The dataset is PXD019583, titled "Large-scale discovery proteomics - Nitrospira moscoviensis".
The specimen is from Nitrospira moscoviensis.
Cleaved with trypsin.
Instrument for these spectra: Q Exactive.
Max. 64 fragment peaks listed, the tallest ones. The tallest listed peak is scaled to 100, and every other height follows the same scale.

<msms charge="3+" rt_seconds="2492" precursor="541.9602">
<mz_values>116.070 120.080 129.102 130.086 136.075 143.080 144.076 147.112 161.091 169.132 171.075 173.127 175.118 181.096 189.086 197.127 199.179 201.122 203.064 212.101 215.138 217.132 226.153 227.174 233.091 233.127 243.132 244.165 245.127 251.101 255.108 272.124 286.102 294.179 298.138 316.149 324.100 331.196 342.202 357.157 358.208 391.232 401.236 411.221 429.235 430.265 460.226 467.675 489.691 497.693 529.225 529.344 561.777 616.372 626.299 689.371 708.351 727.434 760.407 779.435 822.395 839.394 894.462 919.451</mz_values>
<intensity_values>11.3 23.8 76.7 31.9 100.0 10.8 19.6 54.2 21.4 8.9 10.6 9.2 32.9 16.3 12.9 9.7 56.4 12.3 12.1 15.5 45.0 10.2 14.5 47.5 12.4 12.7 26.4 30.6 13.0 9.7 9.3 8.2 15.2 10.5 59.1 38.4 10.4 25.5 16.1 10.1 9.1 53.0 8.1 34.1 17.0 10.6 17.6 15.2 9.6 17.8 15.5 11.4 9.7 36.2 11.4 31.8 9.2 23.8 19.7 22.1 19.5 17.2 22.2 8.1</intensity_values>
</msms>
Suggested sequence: KANAEISHEAAELLK [0.60]
Labelled peaks:
* 129.102 = y1-H2O
* 130.086 = y1-NH3
* 147.112 = y1
* 561.777 = b11^2
* 626.299 = b12^2